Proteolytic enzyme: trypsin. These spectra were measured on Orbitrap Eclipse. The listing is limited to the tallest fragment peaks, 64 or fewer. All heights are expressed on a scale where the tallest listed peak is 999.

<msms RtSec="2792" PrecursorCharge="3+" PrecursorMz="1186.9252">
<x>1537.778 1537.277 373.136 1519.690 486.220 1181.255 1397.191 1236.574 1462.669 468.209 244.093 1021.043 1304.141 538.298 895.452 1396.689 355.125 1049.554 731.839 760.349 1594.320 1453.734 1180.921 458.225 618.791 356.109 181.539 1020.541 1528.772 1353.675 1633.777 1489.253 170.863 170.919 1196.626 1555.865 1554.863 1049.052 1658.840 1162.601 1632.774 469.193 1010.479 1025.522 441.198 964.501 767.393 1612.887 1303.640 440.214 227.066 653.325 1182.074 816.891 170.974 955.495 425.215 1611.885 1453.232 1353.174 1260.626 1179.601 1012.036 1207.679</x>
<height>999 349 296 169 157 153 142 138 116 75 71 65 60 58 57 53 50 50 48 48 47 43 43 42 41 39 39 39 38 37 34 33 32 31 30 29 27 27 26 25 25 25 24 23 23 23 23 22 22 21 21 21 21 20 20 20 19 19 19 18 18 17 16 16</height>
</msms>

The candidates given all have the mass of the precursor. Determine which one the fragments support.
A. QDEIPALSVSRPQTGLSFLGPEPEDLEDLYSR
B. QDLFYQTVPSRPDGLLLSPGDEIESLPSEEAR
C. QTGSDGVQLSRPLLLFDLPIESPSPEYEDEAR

(A)

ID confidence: 99%
Fragment annotation:
227.066 b2-17
244.093 b2
355.125 b3-18
356.109 b3-17
373.136 b3
425.215 y3
458.225 a4
468.209 b4-18
469.193 b4-17
486.220 b4
538.298 y4
618.791 y10(2+)
653.325 y5
731.839 y12(2+)
760.349 y13(2+)
767.393 b7
816.891 y14(2+)
895.452 y7
955.495 b18-17(2+)
1010.479 y8
1012.036 b19-17(2+)
1020.541 b19(2+)
1021.043 b19(2+) 13C
1049.052 b20(2+)
1049.554 b20(2+) 13C
1179.601 b11-17
1180.921 parent-18(3+)
1181.255 parent-17(3+)
1182.074 y21(2+)
1196.626 b11
1236.574 y10
1303.640 y23(2+)
1304.141 y23(2+) 13C
1353.174 y24(2+)
1353.675 y24(2+) 13C
1396.689 y25(2+)
1397.191 y25(2+) 13C
1453.232 y26(2+)
1453.734 b27(2+)
1462.669 y12
1519.690 y13
1528.772 y28-17(2+)
1537.277 y28(2+)
1537.778 y28(2+) 13C
1632.774 y14
1633.777 y14 13C